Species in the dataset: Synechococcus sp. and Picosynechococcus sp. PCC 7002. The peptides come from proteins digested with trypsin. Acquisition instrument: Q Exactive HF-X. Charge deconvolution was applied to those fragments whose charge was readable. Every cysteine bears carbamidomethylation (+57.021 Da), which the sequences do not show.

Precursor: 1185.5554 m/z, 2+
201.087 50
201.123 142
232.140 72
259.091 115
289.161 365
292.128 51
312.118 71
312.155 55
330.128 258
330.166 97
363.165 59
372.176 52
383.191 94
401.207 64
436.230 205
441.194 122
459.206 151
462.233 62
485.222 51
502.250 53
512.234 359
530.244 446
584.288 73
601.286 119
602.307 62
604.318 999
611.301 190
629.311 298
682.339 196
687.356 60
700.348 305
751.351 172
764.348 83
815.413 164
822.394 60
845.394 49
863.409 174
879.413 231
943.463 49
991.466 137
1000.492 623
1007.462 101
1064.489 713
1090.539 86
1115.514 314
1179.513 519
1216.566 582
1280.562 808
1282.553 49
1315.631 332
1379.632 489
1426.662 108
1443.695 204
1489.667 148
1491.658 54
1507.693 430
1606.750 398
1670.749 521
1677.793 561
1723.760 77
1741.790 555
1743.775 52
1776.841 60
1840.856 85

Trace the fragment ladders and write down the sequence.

The precursor is at m/z 1185.5554, its charge is 2+, and its neutral mass is 2369.096 Da.

y-ion series, C-terminus onward, starting at 19.018 (water plus a proton):
y2 232.140: +213.122 = possibly G + R, or N + V
y3 289.161: +57.021 = G
y4 436.230: +147.069 = F
y6 604.318: +168.088 = possibly A + P
y7 751.351: +147.033 = M(+15.99)
y8 822.394: +71.043 = A
y9 879.413: +57.019 = G
y10 1007.462: +128.049 = Q
y11 1064.489: +57.027 = G
y12 1179.513: +115.024 = tentatively D
y13 1280.562: +101.049 = T
y14 1379.632: +99.070 = V
y15 1507.693: +128.061 = Q
y16 1670.749: +163.056 = Y
y17 1741.790: +71.041 = A
y18 1840.856: +99.066 = V
Delta mass, final y ion to intact peptide (MH+): 529.25 = a stretch of undetermined residues

For the b series, read from the N-terminus and start from a proton (1.007):
b2 201.123: +200.116 = possibly L/I + S, or T + V
b3 330.166: +129.043 = E
b4 459.206: +129.040 = E
b5 530.244: +71.038 = A
b6 629.311: +99.067 = V
b7 700.348: +71.037 = A
b8 863.409: +163.061 = Y
b9 991.466: +128.057 = Q
b10 1090.539: +99.073 = V

That gives [200.116]EEAVAYQVT[115.024]GQGAM[Oxidation][168.088]FG[213.122]; these steps do not settle the rest.

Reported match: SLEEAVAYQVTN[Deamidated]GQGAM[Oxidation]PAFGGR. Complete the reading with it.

- SL: calculated 200.116, observed 200.116
- N[Deamidated]: calculated 115.027, observed 115.024
- PA: calculated 168.090, observed 168.088
- GR: calculated 213.123, observed 213.122
Calculated mass 2369.096 Da; observed 2369.096 Da.

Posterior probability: 99%
Peak identities:
| m/z | ion |
|---|---|
| 201.087 | internal EA |
| 201.123 | b2 |
| 232.140 | y2 |
| 259.091 | internal EE |
| 289.161 | y3 |
| 292.128 | internal YQ |
| 312.118 | internal EEA-H2O |
| 312.155 | b3-H2O |
| 330.128 | internal EEA |
| 330.166 | b3 |
| 363.165 | internal AYQ |
| 372.176 | internal LEE |
| 436.230 | y4 |
| 441.194 | b4-H2O |
| 459.206 | b4 |
| 462.233 | internal VAYQ |
| 502.250 | a5 |
| 512.234 | b5-H2O |
| 530.244 | b5 |
| 604.318 | y6 |
| 611.301 | b6-H2O |
| 629.311 | b6 |
| 682.339 | b7-H2O |
| 687.356 | y7-CH4SO |
| 700.348 | b7 |
| 751.351 | y7 |
| 815.413 | y9-CH4SO |
| 822.394 | y8 |
| 845.394 | b8-H2O |
| 863.409 | b8 |
| 879.413 | y9 |
| 991.466 | b9 |
| 1000.492 | y11-CH4SO |
| 1007.462 | y10 |
| 1064.489 | y11 |
| 1090.539 | b10 |
| 1115.514 | y12-CH4SO |
| 1179.513 | y12 |
| 1216.566 | y13-CH4SO |
| 1280.562 | y13 |
| 1315.631 | y14-CH4SO |
| 1379.632 | y14 |
| 1443.695 | y15-CH4SO |
| 1489.667 | y15-H2O |
| 1507.693 | y15 |
| 1606.750 | y16-CH4SO |
| 1670.749 | y16 |
| 1677.793 | y17-CH4SO |
| 1723.760 | y17-H2O |
| 1741.790 | y17 |
| 1840.856 | y18 |